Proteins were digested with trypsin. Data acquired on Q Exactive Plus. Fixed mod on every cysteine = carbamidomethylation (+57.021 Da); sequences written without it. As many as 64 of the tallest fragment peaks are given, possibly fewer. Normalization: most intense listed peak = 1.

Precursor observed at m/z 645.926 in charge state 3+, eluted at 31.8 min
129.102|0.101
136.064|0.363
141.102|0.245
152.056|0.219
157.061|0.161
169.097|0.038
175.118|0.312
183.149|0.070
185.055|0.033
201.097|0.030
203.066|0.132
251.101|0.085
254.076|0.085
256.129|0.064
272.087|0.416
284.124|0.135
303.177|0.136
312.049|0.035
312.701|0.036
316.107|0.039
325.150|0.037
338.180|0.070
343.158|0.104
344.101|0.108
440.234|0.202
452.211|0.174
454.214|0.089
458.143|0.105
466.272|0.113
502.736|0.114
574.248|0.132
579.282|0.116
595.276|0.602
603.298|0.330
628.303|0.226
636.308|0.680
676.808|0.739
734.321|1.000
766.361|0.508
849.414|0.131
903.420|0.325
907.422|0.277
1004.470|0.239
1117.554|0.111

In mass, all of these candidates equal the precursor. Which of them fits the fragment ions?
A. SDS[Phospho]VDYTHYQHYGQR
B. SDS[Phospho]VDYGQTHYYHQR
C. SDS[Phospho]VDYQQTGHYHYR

Answer: B
Match counts for b and y ions: 6 for A, 13 for B and 6 for C.

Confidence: fairly confident
Not ruled out: S[Phospho]DSVDYGQTHYYHQR, doubtful
Ions assigned (best match): 175.118 -> y1; 185.055 -> b2-H2O; 203.066 -> b2; 272.087 -> b3-H3PO4; 303.177 -> y2; 440.234 -> y3; 452.211 -> y6(2+); 502.736 -> y7(2+); 595.276 -> y9(2+); 603.298 -> y4; 676.808 -> y10(2+); 734.321 -> y11(2+); 766.361 -> y5; 903.420 -> y6; 1004.470 -> y7